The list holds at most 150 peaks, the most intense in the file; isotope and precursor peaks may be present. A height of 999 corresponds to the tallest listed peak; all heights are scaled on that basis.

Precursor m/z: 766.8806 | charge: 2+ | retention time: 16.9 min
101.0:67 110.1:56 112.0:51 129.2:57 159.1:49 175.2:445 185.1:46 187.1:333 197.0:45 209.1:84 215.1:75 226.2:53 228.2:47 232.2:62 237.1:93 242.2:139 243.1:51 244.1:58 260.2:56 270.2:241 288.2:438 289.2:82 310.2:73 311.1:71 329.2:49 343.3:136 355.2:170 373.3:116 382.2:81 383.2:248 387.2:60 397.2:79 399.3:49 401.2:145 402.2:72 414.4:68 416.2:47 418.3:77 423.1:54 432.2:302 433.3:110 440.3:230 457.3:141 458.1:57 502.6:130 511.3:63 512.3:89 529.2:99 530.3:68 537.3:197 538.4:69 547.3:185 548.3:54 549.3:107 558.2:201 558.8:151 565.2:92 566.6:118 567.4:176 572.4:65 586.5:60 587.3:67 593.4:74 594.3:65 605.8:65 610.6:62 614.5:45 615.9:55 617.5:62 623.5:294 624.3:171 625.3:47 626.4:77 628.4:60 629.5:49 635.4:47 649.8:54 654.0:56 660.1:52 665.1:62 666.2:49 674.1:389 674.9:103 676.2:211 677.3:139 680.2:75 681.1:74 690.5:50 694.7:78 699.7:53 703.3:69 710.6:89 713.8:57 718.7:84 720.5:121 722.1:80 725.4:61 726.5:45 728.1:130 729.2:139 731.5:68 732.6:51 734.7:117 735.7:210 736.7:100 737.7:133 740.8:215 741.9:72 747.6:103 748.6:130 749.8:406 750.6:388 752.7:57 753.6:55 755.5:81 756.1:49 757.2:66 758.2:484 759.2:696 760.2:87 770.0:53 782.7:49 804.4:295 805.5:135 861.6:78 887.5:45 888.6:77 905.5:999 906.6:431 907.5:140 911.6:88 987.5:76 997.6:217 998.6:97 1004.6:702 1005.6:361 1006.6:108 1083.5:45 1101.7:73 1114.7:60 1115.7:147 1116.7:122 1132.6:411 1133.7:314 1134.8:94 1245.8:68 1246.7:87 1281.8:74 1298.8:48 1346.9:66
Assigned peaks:
ion	m/z
y7	905.5
y8	1004.6
parent-H2O++	758.2
y1	175.2
b3	288.2
y7 M+1	906.6
y9	1132.6
y11++	674.1
y8 M+1	1005.6
b2	187.1
y9 M+1	1133.7
y3	432.2
y6	804.4
y10++	623.5
b4-H2O	383.2
b3-H2O	270.2
y4	547.3
b4	401.2
y6 M+1	805.5
a4	373.3
y3 M+1	433.3
b5	529.2
b5-NH3	512.3
y8-NH3	987.5
b10	1101.7
y10	1245.8
b5-H2O	511.3
b6	628.4
a3	260.2
y4 M+1	548.3
a2	159.1
b10-H2O	1083.5
y7-H2O	887.5
Assignment: GETLQVTKEDQER
Probability: 99%
PTMs: none
Chemical formula: C62H105N19O26
Calculated mass: 1531.7478 Da
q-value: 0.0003
Protein's organism: Toxoplasma gondii
Order not shown by the fragments: G1-E2, K8-E9, Q11-E12

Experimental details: Sample: Toxoplasma gondii. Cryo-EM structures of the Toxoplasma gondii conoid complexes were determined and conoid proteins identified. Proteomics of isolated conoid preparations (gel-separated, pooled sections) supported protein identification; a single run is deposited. The digestion used trypsin. Data acquired on Orbitrap Eclipse. Low-resolution MS/MS; allow 0.5 m/z on fragment masses.